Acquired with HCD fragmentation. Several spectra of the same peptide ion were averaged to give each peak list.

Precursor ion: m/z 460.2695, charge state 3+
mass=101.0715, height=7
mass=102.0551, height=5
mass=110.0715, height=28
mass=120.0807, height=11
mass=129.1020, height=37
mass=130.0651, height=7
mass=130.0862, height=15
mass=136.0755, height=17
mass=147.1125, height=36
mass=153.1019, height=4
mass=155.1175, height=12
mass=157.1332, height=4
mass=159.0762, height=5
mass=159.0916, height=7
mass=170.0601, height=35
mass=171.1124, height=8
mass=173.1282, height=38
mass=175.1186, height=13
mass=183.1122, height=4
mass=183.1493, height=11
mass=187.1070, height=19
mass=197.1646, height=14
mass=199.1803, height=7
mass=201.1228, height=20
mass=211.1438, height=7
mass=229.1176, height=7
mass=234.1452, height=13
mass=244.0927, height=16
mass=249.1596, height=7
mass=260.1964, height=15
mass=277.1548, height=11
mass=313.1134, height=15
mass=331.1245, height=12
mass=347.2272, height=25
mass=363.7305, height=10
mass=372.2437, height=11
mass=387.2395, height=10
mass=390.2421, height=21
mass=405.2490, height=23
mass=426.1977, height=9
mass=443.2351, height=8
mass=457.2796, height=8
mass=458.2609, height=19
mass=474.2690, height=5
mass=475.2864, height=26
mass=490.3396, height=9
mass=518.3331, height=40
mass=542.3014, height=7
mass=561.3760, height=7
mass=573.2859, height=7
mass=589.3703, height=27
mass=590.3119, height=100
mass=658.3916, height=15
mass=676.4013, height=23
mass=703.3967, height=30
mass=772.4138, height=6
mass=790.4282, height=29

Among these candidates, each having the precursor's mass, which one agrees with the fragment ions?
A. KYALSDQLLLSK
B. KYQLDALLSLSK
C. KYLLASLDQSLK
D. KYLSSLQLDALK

The answer is C.

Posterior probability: 0.99
Matched peaks:
590.3119,y5
518.3331,b4
173.1282,int. SL-CO
129.1020,y1-H2O
147.1125,y1
703.3967,y6
790.4282,y7
589.3703,b5
475.2864,y4
347.2272,y3
405.2490,b3
676.4013,b6
390.2421,int. YLL
201.1228,int. SL
458.2609,y4-NH3
136.0755,immonium Y
244.0927,int. DQ
130.0862,y1-NH3
260.1964,y2
658.3916,b6-H2O
313.1134,int. DQS-H2O
331.1245,int. DQS
277.1548,int. YL
387.2395,b3-H2O
490.3396,a4
457.2796,y4-H2O
249.1596,int. YL-CO
229.1176,int. LD
101.0715,immonium Q
561.3760,a5
573.2859,y5-NH3
772.4138,y7-H2O
159.0762,int. AS
183.1122,int. SL-H2O